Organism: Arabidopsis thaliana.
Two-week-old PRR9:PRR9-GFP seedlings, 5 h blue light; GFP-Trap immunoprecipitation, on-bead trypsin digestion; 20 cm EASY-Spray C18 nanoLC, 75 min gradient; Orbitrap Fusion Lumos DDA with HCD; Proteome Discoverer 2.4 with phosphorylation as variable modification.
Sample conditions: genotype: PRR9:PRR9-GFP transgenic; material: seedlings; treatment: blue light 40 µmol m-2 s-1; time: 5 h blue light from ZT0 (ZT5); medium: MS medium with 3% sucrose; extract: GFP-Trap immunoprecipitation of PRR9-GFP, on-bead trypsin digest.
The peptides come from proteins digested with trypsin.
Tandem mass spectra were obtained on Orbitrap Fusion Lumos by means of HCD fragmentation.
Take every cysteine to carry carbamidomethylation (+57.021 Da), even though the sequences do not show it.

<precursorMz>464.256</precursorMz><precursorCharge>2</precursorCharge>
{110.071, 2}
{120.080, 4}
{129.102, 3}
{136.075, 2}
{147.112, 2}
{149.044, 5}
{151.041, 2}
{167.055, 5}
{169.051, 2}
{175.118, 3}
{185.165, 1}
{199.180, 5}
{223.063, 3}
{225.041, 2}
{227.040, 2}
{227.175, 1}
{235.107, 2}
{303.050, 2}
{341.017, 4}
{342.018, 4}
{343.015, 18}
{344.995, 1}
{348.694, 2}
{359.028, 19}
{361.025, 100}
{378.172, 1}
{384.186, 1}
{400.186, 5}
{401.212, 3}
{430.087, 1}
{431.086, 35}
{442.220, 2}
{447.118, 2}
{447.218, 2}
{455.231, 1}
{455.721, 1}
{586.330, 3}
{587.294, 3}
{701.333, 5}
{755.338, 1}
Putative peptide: LLNWPER
Conf.: strong
Also possible: none found
Monoisotopic mass: 926.4974 Da
Share of listed intensity explained: 8%
Bonds covered: 4 of 6
Observed mass: 926.497 Da
Stretches of unproven order: P5-E6
Ion assignments:
  175.12 y(1)
  401.21 y(3)
  587.29 y(4)
  701.33 y(5)
  227.18 b(2)
  384.19 y(3)-NH3
  199.18 a(2)